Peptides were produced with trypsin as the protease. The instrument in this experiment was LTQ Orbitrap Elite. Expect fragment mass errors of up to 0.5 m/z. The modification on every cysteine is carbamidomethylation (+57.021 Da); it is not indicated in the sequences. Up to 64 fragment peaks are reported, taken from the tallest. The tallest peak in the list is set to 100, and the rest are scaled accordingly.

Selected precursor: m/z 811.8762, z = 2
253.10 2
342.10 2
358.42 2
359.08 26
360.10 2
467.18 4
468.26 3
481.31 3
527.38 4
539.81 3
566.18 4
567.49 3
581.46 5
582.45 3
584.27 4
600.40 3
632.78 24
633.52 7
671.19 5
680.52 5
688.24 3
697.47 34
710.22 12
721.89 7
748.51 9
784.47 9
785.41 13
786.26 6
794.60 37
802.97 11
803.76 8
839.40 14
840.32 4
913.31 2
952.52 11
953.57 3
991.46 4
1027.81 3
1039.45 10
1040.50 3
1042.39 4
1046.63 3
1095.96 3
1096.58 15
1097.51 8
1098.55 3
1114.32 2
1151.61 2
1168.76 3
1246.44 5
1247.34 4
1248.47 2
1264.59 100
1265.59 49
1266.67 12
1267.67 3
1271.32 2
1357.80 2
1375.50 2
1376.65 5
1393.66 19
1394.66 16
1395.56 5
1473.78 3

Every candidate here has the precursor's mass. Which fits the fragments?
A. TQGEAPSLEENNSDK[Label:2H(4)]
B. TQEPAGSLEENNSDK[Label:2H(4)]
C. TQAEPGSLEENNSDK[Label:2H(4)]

TQEPAGSLEENNSDK[Label:2H(4)], labeled B. Matches among the b and y ions: 14 for A, 19 for B and 16 for C.

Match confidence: firm, 99%
Ion assignments:
- b3-NH3, 342.10
- b3, 359.08
- b3 13C, 360.10
- y4, 467.18
- b5, 527.38
- b6-H2O, 566.18
- y5, 581.46
- b6, 584.27
- y12^2, 632.78
- b7, 671.19
- y13^2, 697.47
- y6, 710.22
- b8, 784.47
- precursor-H2O^2, 802.97
- y7, 839.40
- y7 13C, 840.32
- b9, 913.31
- y8, 952.52
- y8 13C, 953.57
- y9, 1039.45
- y9 13C, 1040.50
- b10, 1042.39
- y10, 1096.58
- y10 13C, 1097.51
- y12-H2O, 1246.44
- y12-H2O 13C, 1247.34
- y12, 1264.59
- y12 13C, 1265.59
- y13-H2O, 1375.50
- y13-NH3, 1376.65
- y13, 1393.66
- y13 13C, 1394.66